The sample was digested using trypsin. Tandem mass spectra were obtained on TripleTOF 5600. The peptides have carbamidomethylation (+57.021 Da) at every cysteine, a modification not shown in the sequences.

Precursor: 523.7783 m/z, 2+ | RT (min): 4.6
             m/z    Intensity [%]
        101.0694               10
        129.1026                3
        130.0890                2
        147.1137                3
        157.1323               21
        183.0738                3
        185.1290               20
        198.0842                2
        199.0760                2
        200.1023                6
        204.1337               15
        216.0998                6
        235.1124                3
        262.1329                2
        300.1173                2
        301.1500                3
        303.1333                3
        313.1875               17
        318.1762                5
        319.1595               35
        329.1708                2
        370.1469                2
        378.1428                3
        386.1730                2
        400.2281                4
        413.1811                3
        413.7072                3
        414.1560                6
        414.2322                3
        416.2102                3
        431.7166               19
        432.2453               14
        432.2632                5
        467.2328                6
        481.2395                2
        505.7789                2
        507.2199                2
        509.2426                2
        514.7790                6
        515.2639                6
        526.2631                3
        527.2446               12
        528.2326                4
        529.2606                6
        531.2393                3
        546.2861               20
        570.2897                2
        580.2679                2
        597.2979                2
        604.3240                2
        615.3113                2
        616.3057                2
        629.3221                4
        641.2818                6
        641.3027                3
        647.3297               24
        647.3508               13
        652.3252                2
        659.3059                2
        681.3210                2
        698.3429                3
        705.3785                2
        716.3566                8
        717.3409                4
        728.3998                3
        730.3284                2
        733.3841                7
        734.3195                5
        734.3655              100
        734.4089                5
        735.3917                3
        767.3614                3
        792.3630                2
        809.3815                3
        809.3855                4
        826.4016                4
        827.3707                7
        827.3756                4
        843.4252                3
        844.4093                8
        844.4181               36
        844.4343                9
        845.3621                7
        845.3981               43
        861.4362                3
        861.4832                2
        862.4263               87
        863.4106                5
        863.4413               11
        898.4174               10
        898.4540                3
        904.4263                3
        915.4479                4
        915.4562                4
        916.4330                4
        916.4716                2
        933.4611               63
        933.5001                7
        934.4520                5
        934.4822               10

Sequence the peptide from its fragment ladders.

The precursor at m/z 523.7783, charge 2+, has a neutral mass of 1045.542 Da.

y-ion ladder, read starting at the C-terminus, from H2O plus a proton (19.018):
y1 147.1137: +128.0959 = K
y2 204.1337: +57.0200 = G
y3 318.1762: +114.0425 = N
y? 733.3841: +415.2079 = residues left unassigned
y? 862.4263: +129.0422 = E
y? 933.4611: +71.0348 = A
MH+ - last y ion: 113.09 = L/I

b series, read from the N-terminus, beginning at a proton (1.007):
b2 185.1290: +184.1217 = a gap that could be A + L/I
b? 843.4252: +658.2962 = residues left unassigned
Last b ion to MH+ minus water: 185.11 = a gap that could be G + K

So far the sequence reads LAE(415.2079 Da)NGK, with masses in place of the unread parts. L stands for leucine or isoleucine, which have the same mass.

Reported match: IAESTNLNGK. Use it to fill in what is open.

415.2079: STNL, 415.207 by calculation
The peptide's calculated mass is 1045.540 Da.

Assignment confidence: firm, 99%
Identified fragments: 129.1026 y1-H2O+, 147.1137 y1+, 157.1323 a2+, 185.1290 b2+, 204.1337 y2+, 216.0998 internal TN, 301.1500 y3-NH3+, 318.1762 y3+, 414.2322 y4-NH3+, 431.7166 y8++, 467.2328 y9++, 514.7790 prec-H2O++, 515.2639 prec-NH3++, 629.3221 y6-NH3+, 716.3566 y7-NH3+, 733.3841 y7+, 826.4016 b8-NH3+, 843.4252 b8+, 844.4181 y8-H2O+, 845.3981 y8-NH3+, 862.4263 y8+, 915.4562 y9-H2O+, 916.4330 y9-NH3+, 933.4611 y9+